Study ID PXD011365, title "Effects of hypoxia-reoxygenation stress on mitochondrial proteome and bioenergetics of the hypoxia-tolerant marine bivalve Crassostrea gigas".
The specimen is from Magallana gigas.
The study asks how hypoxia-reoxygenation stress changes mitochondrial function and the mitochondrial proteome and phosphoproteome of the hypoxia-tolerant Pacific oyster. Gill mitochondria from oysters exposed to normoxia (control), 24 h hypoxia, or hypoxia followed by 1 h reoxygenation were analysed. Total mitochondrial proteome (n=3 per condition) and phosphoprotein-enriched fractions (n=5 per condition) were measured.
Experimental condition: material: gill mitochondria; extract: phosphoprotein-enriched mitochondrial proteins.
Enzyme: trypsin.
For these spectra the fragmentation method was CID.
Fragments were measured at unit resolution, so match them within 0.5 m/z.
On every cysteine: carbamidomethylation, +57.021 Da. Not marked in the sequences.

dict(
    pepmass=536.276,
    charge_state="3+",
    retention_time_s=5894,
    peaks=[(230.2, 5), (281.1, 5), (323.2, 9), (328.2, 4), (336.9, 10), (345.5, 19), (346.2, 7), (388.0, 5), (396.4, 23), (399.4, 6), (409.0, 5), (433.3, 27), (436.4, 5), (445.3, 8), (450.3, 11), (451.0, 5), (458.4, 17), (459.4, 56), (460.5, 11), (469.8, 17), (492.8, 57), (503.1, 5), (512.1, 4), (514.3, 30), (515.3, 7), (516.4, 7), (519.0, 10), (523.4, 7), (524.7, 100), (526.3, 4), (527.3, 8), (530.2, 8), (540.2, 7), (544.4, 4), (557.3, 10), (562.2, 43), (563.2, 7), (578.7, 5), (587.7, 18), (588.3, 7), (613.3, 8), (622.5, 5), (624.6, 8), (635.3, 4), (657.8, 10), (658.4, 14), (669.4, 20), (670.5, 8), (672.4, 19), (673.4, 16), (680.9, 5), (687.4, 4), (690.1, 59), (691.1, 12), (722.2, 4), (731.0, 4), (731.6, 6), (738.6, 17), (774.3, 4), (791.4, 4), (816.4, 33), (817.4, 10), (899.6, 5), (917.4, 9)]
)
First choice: LPMVVEFTQESAQK
Assignment confidence: strong, 90%
Competing matches: RLYQEVQEEKER, very weak, 5%
Chemical formula: C71H115N17O23S; Calculated mass: 1605.8072 Da; Explained intensity: 49%; Cleavages seen: 8 of 13; Neutral mass: 1605.806 Da; Order not fixed by the main ion series: L1-V5, A12-Q13
Fragment matches, taking the likeliest candidate: 328.2 y(3)-H2O; 346.2 y(3); 396.4 y(7)++; 433.3 y(4); 450.3 b(8)-H2O++; 459.4 b(8)++; 469.8 y(8)++; 514.3 b(9)-H2O++; 540.2 b(5); 562.2 y(5); 563.2 y(5) isotope; 587.7 b(10)++; 657.8 b(12)-H2O++; 669.4 b(6); 670.5 b(6) isotope; 672.4 y(6)-H2O; 690.1 y(6); 691.1 y(6) isotope; 731.0 b(13)++; 791.4 y(7); 816.4 b(7); 817.4 b(7) isotope; 917.4 b(8)